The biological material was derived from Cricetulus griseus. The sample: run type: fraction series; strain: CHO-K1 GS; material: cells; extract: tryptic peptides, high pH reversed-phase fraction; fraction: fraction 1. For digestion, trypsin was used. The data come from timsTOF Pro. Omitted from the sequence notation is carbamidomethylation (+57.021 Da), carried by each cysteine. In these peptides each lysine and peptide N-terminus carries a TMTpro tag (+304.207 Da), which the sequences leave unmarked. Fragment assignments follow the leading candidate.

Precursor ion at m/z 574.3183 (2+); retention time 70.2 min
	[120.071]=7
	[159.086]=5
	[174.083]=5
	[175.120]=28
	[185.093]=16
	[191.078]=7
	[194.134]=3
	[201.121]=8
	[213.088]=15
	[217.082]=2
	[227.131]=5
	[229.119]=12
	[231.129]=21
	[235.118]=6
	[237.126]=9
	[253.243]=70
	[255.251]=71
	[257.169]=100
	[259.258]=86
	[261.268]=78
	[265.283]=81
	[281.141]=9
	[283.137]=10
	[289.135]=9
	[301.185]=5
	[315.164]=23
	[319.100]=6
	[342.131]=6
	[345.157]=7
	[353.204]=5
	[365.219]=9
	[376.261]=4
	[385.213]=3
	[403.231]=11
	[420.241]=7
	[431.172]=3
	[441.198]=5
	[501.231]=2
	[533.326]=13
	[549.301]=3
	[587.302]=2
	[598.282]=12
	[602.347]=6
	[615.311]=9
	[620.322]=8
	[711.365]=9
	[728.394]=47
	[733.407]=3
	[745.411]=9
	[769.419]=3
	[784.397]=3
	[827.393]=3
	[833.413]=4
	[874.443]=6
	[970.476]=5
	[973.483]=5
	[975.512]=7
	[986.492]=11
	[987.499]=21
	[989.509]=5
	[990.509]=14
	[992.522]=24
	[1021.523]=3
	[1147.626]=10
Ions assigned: y1 175.12; y3 403.23; y5 615.31; y6 728.39; b1 420.24; b2 533.33; b4 745.41; b5 874.44; y4-NH3 501.23; y5-NH3 598.28; y6-NH3 711.37; prec 1147.63
Likeliest peptide: DLPDEVR
Estimated confidence: 98%
Calculated monoisotopic mass: 1146.6205 Da | Precursor error: +1.3 ppm | Bonds covered: 5 of 6